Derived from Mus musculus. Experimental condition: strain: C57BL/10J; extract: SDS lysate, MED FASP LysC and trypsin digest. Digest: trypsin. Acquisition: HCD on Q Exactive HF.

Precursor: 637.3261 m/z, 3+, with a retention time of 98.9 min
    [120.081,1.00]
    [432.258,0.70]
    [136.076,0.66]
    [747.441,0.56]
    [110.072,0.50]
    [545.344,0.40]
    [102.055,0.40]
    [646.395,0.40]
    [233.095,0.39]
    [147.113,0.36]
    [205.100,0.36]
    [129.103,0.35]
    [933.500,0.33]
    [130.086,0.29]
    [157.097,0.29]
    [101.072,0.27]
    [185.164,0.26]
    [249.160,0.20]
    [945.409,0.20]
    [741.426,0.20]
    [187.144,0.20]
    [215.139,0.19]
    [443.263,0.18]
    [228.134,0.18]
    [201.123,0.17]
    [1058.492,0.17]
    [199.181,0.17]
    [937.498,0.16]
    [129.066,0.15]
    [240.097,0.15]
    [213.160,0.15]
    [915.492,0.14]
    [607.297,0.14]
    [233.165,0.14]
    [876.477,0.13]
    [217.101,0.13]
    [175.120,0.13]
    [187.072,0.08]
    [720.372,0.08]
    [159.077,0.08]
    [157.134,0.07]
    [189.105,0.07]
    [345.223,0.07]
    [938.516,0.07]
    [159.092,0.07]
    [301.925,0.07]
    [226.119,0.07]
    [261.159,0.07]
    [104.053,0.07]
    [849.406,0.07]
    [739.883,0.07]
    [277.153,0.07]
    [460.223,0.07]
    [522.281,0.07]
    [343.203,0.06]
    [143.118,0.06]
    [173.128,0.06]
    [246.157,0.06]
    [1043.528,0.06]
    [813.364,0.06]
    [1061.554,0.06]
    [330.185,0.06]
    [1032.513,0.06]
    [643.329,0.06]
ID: TMVQFLEQGETTLSVAR (confidence 99%)
Molecular formula: C82H136N22O28S; Precursor mass error: -2.6 ppm; Share of listed intensity explained: 57%; Bond coverage: 14 of 16; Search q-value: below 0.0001; From protein: Oxaloacetate tautomerase Fahd2a, mitochondrial (Fahd2a, Q3TC72); Position in protein: 65-81; Protein's organism: Mus musculus; Order not shown by the fragments: T1-M2, V3-Q4
Fragment ions:
    [120.081,1.00] (imm(F))
    [432.258,0.70] (y4)
    [136.076,0.66] (unknown)
    [747.441,0.56] (y7)
    [110.072,0.50] (unknown)
    [545.344,0.40] (y5)
    [102.055,0.40] (imm(E))
    [646.395,0.40] (y6)
    [233.095,0.39] (b2)
    [147.113,0.36] (unknown)
    [205.100,0.36] (a2)
    [129.103,0.35] (unknown)
    [933.500,0.33] (y9)
    [130.086,0.29] (unknown)
    [157.097,0.29] (unknown)
    [101.072,0.27] (imm(Q))
    [185.164,0.26] (unknown)
    [249.160,0.20] (unknown)
    [945.409,0.20] (unknown)
    [741.426,0.20] (unknown)
    [187.144,0.20] (TL-28 internal)
    [215.139,0.19] (TL internal)
    [443.263,0.18] (unknown)
    [228.134,0.18] (VQ internal)
    [201.123,0.17] (LS internal)
    [1058.492,0.17] (unknown)
    [199.181,0.17] (unknown)
    [937.498,0.16] (unknown)
    [129.066,0.15] (unknown)
    [240.097,0.15] (unknown)
    [213.160,0.15] (unknown)
    [915.492,0.14] (y9-18)
    [607.297,0.14] (b5)
    [233.165,0.14] (FL-28 internal)
    [876.477,0.13] (y8)
    [217.101,0.13] (unknown)
    [175.120,0.13] (y1)
    [187.072,0.08] (GE internal)
    [720.372,0.08] (b6)
    [159.077,0.08] (GE-28 internal)
    [157.134,0.07] (unknown)
    [189.105,0.07] (unknown)
    [345.223,0.07] (y3)
    [938.516,0.07] (unknown)
    [159.092,0.07] (unknown)
    [301.925,0.07] (unknown)
    [226.119,0.07] (unknown)
    [261.159,0.07] (FL internal)
    [104.053,0.07] (imm(M))
    [849.406,0.07] (b7)
    [739.883,0.07] (unknown)
    [277.153,0.07] (unknown)
    [460.223,0.07] (b4)
    [522.281,0.07] (y10-18^2)
    [343.203,0.06] (unknown)
    [143.118,0.06] (unknown)
    [173.128,0.06] (LS-28 internal)
    [246.157,0.06] (y2)
    [1043.528,0.06] (y10-18)
    [813.364,0.06] (unknown)
    [1061.554,0.06] (y10)
    [330.185,0.06] (unknown)
    [1032.513,0.06] (unknown)
    [643.329,0.06] (y12-18^2)